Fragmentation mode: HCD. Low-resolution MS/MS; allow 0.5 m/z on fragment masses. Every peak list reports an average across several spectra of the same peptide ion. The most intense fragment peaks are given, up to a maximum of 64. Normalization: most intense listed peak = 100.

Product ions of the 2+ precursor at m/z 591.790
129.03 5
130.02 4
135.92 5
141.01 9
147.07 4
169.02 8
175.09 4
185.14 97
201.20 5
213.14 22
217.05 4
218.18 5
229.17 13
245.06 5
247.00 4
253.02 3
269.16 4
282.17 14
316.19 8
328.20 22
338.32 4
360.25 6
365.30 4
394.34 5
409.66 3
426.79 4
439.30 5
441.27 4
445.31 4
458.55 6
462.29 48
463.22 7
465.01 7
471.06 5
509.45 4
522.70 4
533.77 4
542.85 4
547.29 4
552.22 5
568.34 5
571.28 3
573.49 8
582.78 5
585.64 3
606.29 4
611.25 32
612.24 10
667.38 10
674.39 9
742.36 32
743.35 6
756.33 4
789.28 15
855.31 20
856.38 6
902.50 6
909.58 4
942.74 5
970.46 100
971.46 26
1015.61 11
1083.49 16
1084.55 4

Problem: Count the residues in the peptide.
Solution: 10 residues long.

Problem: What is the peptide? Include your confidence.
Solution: VIDLMC[+45.9877]PFAK
P(correct): 99%

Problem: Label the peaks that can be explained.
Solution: 129.03 (y1-H2O); 147.07 (y1); 185.14 (a2); 201.20 (y2-NH3); 213.14 (b2); 218.18 (y2); 328.20 (b3); 365.30 (y3); 441.27 (b4); 445.31 (y4-NH3); 462.29 (y4); 463.22 (y4 iso1); 582.78 (p-H2O²⁺); 611.25 (y5); 612.24 (y5 iso1); 742.36 (y6); 743.35 (y6 iso1); 855.31 (y7); 856.38 (y7 iso1); 970.46 (y8); 971.46 (y8 iso1); 1083.49 (y9); 1084.55 (y9 iso1)

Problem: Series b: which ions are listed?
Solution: b2, b3 and b4.

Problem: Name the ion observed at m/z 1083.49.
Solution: The m/z 1083.49 peak is y9, meaning the last 9 residues (IDLMCPFAK), charge 1+.